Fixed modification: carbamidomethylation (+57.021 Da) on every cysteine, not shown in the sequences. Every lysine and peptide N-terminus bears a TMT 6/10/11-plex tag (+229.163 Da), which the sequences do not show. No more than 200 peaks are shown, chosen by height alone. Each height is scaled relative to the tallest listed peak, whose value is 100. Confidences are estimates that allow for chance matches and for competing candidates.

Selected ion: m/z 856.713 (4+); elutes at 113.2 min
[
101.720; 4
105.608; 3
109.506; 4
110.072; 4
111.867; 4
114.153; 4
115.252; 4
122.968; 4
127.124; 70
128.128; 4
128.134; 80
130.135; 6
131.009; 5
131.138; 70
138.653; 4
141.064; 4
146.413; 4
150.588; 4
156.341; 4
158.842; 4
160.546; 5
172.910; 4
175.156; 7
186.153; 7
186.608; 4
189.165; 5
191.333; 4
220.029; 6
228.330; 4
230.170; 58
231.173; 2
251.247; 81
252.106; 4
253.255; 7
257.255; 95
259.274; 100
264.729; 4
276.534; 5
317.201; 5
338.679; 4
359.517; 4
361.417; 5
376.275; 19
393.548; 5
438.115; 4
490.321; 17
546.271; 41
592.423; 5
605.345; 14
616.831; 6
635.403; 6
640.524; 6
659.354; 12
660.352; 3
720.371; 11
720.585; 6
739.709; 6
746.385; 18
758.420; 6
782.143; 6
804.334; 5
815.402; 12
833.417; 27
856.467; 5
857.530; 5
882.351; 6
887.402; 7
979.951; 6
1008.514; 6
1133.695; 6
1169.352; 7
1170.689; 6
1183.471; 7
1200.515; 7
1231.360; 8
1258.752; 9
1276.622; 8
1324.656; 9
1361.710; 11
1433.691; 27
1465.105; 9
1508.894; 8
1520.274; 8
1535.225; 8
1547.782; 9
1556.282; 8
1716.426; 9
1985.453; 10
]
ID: SNDLSSPLSTSDKDALQEKDDNK
Confidence: 0.90
Mods: only the fixed ones; Elemental formula: C133[13C]16H247N33[15N]4O53; Calculated mass: 3422.8188 Da; Explained intensity: 43%; Organism: Mytilus galloprovincialis; Measured neutral mass: 3422.823 Da; Order taken from the database: N2-D3, P7-D12, K13-K19
Fragment matches:
- 127.12: reporter ion
- 128.13: reporter ion
- 128.13: reporter ion
- 130.14: reporter ion
- 131.14: reporter ion
- 230.17: cleaved tag
- 231.17: cleaved tag M+1
- 317.20: b1+
- 376.28: y1+
- 490.32: y2+
- 546.27: b3+
- 605.35: y3+
- 659.35: b4+
- 660.35: b4+ M+1
- 720.37: y4+
- 746.39: b5+
- 815.40: b6-H2O+
- 833.42: b6+
- 1433.69: b12+

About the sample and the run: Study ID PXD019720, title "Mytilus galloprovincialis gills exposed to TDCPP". Sampled organism(s): Mytilus galloprovincialis. Recorded for this sample: run type: fraction series; material: gills; mixed conditions: control, solvent control (acetone) and TDCPP 10 µg/L at 7 and 28 days; extract: high pH reversed-phase peptide fraction; fraction: fraction 4. Proteins were cut into peptides with trypsin. Instrument of acquisition: LTQ Orbitrap Elite.